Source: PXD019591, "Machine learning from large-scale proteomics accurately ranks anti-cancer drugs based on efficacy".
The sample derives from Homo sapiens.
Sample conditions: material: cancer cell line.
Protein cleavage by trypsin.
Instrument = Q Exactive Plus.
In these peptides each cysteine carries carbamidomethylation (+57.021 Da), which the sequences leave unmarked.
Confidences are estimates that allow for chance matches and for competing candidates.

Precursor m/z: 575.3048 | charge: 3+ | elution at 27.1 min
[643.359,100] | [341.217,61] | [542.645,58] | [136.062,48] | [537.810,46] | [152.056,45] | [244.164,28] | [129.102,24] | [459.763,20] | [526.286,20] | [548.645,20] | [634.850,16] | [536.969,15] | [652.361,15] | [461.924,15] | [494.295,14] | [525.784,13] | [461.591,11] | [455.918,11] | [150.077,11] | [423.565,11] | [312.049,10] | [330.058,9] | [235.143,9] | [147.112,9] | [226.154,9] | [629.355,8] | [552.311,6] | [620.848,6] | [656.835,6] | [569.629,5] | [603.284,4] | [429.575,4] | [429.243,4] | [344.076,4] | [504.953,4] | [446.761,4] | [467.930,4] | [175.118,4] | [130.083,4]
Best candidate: RGRPPAEKLS(+79.97)PNPPK - 90%
Calculated mass: 1722.8931 Da; Backbone bonds with an ion: 5 of 14; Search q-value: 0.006; Protein match: SWI/SNF-related matrix-associated actin-dependent regulator of chromatin subfamily A member 2 (SMARCA2, P51531); Position in protein: 1368-1382; Precursor neutral mass: 1722.893 Da
Fragment matches:
[643.359,100] = b12-H3PO4 2+ | [341.217,61] = y3 | [542.645,58] = prec-H3PO4 3+ | [136.062,48] = ? | [537.810,46] = b10-H3PO4 2+ | [152.056,45] = ? | [244.164,28] = y2 | [129.102,24] = y1-H2O | [459.763,20] = ? | [526.286,20] = ? | [548.645,20] = ? | [634.850,16] = ? | [536.969,15] = ? | [652.361,15] = ? | [461.924,15] = ? | [494.295,14] = b9-H2O 2+ | [525.784,13] = ? | [461.591,11] = ? | [455.918,11] = ? | [150.077,11] = ? | [423.565,11] = ? | [312.049,10] = ? | [330.058,9] = ? | [235.143,9] = ? | [147.112,9] = y1 | [226.154,9] = y2-H2O | [629.355,8] = ? | [552.311,6] = y5 | [620.848,6] = ? | [656.835,6] = ? | [569.629,5] = prec-NH3 3+ | [603.284,4] = ? | [429.575,4] = ? | [429.243,4] = ? | [344.076,4] = ? | [504.953,4] = ? | [446.761,4] = b8 2+ | [467.930,4] = ? | [175.118,4] = ? | [130.083,4] = ?